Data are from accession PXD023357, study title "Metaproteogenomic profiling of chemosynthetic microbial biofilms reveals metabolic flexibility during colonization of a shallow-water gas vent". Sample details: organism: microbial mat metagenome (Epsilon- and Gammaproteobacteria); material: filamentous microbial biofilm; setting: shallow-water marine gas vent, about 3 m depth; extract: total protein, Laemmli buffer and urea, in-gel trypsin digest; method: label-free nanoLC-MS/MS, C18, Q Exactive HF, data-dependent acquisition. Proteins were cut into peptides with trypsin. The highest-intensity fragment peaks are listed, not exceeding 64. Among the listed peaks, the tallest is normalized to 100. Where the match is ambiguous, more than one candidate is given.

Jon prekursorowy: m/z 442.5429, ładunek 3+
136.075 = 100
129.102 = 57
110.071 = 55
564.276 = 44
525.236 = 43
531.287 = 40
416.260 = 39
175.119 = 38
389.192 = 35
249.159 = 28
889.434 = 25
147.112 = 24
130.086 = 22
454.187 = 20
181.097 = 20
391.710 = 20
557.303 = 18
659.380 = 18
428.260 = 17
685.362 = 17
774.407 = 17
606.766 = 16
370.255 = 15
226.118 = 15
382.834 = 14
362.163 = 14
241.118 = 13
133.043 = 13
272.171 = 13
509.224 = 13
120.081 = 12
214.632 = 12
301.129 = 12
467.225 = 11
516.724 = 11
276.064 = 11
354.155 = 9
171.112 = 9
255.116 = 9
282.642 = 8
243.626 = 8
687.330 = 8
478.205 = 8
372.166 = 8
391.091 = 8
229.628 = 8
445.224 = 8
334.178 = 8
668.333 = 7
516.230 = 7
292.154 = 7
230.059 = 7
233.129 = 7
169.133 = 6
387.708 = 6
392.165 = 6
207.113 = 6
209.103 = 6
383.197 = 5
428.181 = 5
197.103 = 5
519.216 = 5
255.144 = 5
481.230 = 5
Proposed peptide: LYC(+57.02)DDKDGAIR, 0.99
Mods: carbamidomethylation on C3
Monoisotopic mass: 1324.6082 Da
Precursor mass error: -1.0 ppm
Matched intensity: 38%
Bond coverage: 8 of 10
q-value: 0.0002
Peak labels: Imm-C(cam) = 133.043, Imm-Y = 136.075, y1 = 175.119, a2 = 249.159, y7^2 = 387.708, internal C(+57.02)DD = 391.091, y4 = 416.260, y8^2 = 445.224, y9-H2O^2 = 516.230, y9-NH3^2 = 516.724, y9^2 = 525.236, y5 = 531.287, y10^2 = 606.766, y6 = 659.380, y7 = 774.407, y8 = 889.434